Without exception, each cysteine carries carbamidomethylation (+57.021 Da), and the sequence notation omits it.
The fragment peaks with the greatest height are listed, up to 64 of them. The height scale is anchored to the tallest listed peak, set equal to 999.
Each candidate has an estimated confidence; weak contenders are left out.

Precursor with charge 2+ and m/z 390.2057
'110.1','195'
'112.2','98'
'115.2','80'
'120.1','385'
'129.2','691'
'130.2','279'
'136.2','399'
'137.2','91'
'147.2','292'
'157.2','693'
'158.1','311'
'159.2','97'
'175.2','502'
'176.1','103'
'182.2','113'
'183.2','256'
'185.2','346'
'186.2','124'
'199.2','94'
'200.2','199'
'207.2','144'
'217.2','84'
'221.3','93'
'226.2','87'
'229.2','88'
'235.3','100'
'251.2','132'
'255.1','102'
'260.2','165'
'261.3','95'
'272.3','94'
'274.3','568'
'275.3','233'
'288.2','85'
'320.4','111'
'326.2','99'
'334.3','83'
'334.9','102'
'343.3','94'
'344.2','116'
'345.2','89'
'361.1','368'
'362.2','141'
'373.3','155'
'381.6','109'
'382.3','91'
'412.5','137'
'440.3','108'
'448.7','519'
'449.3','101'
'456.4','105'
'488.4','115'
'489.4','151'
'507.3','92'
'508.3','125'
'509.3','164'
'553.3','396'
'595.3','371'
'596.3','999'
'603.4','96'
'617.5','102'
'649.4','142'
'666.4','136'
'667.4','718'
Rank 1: LASFGER
Probability correct: 98%
Mods: none | Formula: C34H54N10O11 | Monoisotopic mass: 778.3974 Da | Matched intensity: 23% | Cleavages seen: 5 of 6 | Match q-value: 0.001 | Observed mass: 778.397 Da | Residues whose order the peaks leave open: G5-E6
Fragment matches:
120.1,F immonium
157.2,a(2)
175.2,y(1)
185.2,b(2)
272.3,b(3)
344.2,y(3)-NH3
361.1,y(3)
508.3,y(4)
595.3,y(5)
666.4,y(6)

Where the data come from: The sample is from Salmonella phage SPN3US. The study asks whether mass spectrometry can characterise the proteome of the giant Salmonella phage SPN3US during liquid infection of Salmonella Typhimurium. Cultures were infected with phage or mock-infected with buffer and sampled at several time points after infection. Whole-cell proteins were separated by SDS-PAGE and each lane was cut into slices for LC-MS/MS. The sample: material: cells; medium: M9CA medium with glucose. Protease: trypsin. The measurements were made on Orbitrap Fusion Lumos. Low-resolution MS/MS; allow 0.5 m/z on fragment masses.